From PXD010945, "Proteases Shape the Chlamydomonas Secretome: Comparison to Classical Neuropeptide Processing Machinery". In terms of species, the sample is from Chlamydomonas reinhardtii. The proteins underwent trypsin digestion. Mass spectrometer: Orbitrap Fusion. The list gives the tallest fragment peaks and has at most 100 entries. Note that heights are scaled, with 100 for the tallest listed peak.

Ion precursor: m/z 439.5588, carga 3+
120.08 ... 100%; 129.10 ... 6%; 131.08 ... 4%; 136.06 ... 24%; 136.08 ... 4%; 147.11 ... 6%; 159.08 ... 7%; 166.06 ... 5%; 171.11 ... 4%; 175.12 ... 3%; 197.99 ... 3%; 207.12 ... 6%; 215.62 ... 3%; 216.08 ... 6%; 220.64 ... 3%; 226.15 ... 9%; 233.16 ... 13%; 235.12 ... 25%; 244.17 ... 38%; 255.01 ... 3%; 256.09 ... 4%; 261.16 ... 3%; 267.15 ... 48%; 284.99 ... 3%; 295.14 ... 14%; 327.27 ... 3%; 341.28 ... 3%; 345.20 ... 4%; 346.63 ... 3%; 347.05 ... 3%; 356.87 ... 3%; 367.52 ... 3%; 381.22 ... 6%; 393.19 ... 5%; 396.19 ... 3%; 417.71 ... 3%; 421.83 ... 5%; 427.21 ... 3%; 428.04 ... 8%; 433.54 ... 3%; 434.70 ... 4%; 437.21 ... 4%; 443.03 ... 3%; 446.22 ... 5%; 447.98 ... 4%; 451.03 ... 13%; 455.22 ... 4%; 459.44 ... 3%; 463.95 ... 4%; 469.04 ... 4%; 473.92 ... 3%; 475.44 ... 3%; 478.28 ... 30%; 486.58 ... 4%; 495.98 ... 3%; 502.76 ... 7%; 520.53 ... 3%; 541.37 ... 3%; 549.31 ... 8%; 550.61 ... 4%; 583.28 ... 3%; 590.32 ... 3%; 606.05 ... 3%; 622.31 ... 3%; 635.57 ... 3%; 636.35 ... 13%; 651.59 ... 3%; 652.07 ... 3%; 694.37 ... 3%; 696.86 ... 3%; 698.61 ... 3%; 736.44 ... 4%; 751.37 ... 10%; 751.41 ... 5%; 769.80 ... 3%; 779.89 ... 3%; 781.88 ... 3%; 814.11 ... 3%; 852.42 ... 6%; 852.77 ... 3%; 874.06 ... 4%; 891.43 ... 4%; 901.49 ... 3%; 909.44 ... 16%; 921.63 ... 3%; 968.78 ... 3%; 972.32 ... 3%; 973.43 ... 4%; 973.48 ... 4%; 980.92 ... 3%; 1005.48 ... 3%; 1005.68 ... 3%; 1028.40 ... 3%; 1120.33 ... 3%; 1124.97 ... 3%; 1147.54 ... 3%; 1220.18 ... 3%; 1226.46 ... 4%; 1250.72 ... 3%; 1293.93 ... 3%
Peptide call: FFLGTDSAPHPK - very high
Formula: C62H89N15O17; Precursor mass error: -1.1 ppm; Intensity explained: 58%; Cleavages seen: 10 of 11; Protein's organism: Chlamydomonas reinhardtii; Residues whose order the peaks leave open: none
Ion assignments: 120.08 is imm. F, 129.10 is y1-H2O, 131.08 is internal GT-CO, 147.11 is y1, 159.08 is internal GT, 171.11 is internal LG, 207.12 is internal PH-CO, 226.15 is y2-H2O, 233.16 is internal FL-CO, 235.12 is internal PH, 244.17 is y2, 261.16 is internal FL, 267.15 is a2, 295.14 is b2, 381.22 is y3, 393.19 is internal SAPH, 417.71 is y8-H2O^2, 446.22 is y9-H2O^2, 455.22 is y9^2, 478.28 is y4, 502.76 is y10-H2O^2, 549.31 is y5, 636.35 is y6, 751.37 is y7, 852.42 is y8, 891.43 is y9-H2O, 909.44 is y9